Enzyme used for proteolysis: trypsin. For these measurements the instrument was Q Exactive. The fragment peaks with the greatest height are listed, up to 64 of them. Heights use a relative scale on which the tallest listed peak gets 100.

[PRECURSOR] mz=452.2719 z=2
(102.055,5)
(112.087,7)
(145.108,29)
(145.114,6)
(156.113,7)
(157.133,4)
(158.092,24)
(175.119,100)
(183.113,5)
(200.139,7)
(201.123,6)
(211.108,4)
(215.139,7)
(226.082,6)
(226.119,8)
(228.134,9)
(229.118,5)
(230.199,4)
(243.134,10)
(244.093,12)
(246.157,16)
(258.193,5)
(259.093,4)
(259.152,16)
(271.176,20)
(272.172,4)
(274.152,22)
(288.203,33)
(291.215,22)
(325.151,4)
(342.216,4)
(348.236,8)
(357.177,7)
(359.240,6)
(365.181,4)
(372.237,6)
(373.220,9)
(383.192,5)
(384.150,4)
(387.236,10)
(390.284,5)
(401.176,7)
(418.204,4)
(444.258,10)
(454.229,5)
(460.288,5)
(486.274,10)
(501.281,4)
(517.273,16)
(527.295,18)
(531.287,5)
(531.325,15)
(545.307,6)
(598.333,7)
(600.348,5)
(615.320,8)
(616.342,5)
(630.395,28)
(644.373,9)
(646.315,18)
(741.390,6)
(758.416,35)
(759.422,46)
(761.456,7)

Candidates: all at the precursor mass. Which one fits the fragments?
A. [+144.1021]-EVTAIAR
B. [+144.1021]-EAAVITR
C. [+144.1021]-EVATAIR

C
b and y ions matched in the spectrum: 8 for A, 3 for B and 11 for C.

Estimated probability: 99%
Matched peaks:
y1	175.12
y2	288.20
tag ion	145.11
y6	630.40
y1-NH3	158.09
b1	274.15
y2-NH3	271.18
b4-H2O	527.30
a1	246.16
y5	531.33
b3	444.26
b2	373.22
imm(R-NH3)	112.09
b5-H2O	598.33
y3	359.24
b4	545.31
y4	460.29
imm(E)	102.06
b5	616.34
y3-NH3	342.22